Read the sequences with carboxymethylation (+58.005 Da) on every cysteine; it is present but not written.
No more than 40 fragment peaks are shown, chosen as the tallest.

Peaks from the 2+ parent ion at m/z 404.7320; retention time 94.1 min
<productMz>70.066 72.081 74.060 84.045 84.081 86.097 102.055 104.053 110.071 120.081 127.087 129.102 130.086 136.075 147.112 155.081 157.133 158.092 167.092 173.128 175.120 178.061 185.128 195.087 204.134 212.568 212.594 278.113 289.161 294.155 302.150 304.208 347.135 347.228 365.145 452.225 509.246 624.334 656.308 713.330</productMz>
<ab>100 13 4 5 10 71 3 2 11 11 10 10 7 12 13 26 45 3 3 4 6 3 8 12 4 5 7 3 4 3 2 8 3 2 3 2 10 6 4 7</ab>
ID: ALYNSIK (prob. 0.70)
Ion assignments: y1 +K 147.112, y3 +SI 347.228, y5 +YN 624.334, b2 +AL 185.128, y1-18 129.102, y1-17 130.086, a2 157.133, int. YNS-18 347.135, int. YNS 365.145, imm(K-17) 84.081, imm(L/I) 86.097, imm(Y) 136.075

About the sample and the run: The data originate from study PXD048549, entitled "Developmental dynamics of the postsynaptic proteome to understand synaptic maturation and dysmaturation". Species in the dataset: Callithrix jacchus and Mus musculus. Sample conditions: health: normal; time: adult; extract: postsynaptic density fraction. For digestion, trypsin was used. The spectra come from Q Exactive HF-X, and fragmentation was by HCD.